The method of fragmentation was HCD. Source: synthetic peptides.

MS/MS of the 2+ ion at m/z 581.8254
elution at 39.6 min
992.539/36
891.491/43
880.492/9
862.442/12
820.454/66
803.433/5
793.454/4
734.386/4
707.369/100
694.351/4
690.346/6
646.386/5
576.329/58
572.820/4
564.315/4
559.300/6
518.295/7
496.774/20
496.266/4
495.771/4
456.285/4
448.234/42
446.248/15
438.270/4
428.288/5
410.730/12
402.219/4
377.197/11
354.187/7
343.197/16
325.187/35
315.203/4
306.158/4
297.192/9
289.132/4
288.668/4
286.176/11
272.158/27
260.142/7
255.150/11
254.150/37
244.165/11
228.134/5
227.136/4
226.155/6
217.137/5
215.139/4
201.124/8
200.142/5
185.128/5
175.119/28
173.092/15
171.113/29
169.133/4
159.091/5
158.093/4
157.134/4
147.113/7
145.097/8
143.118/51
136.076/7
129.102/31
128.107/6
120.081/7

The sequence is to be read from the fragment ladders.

The precursor at m/z 581.8254, charge 2+, has a neutral mass of 1161.636 Da.

Starting from water plus a proton (19.018), the y series reads from the C-terminus:
y1 175.119: +156.101 = R
y2 306.158: +131.039 = M
y3 377.197: +71.039 = A
y4 448.234: +71.037 = A
y5 576.329: +128.095 = K
y6 707.369: +131.040 = M
y7 820.454: +113.085 = L/I
y8 891.491: +71.037 = A
y9 992.539: +101.048 = T
From the final y ion to the full peptide (MH+): 170.10 = a gap (could be A + V, or G + L/I, in either order)

From a start of one proton (1.007), the b ions read from the N-terminal end:
b2 171.113: +170.106 = a gap (could be A + V, or G + L/I, in either order)
b3 272.158: +101.045 = T
b4 343.197: +71.039 = A
b5 456.285: +113.088 = L/I

So far the sequence reads [gap 170.106]TALMKAAMR, with masses in place of the unread parts. Leu and Ile weigh the same, so both are written L.

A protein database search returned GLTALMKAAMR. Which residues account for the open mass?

170.106 Da is GL, whose residues add up to 170.106.
The peptide's calculated mass is 1161.636 Da.

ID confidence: 99%
Peak assignments:
- 143.118: a2
- 145.097: int. TA-CO
- 157.134: int. AL-CO
- 158.093: y1-NH3
- 171.113: b2
- 173.092: int. TA
- 175.119: y1
- 185.128: int. AL
- 215.139: int. LT
- 244.165: a3
- 254.150: b3-H2O
- 260.142: int. MK
- 272.158: b3
- 286.176: int. LTA
- 288.668: y5++
- 289.132: y2-NH3
- 306.158: y2
- 315.203: a4
- 325.187: b4-H2O
- 343.197: b4
- 354.187: y6++
- 377.197: y3
- 402.219: y7-NH3++
- 410.730: y7++
- 428.288: a5
- 438.270: b5-H2O
- 446.248: y8++
- 448.234: y4
- 456.285: b5
- 496.774: y9++
- 559.300: y5-NH3
- 572.820: precursor-H2O++
- 576.329: y5
- 690.346: y6-NH3
- 707.369: y6
- 803.433: y7-NH3
- 820.454: y7
- 891.491: y8
- 992.539: y9